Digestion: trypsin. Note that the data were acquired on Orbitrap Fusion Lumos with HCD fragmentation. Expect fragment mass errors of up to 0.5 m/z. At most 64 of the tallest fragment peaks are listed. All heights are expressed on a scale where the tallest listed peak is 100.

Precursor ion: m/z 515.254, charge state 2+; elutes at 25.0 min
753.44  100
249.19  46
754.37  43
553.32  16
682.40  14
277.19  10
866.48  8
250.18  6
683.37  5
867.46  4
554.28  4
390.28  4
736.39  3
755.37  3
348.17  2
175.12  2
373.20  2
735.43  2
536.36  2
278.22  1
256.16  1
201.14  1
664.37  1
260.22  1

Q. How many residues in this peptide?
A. 8 residues long.

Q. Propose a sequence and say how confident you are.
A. YIAEYSQR (0.99)

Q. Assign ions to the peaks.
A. 753.44 = y6, 249.19 = a2, 754.37 = y6 13C, 553.32 = y4, 682.40 = y5, 277.19 = b2, 866.48 = y7, 683.37 = y5 13C, 867.46 = y7 13C, 554.28 = y4 13C, 390.28 = y3, 736.39 = y6-NH3, 348.17 = b3, 175.12 = y1, 373.20 = y3-NH3, 735.43 = y6-H2O, 664.37 = y5-H2O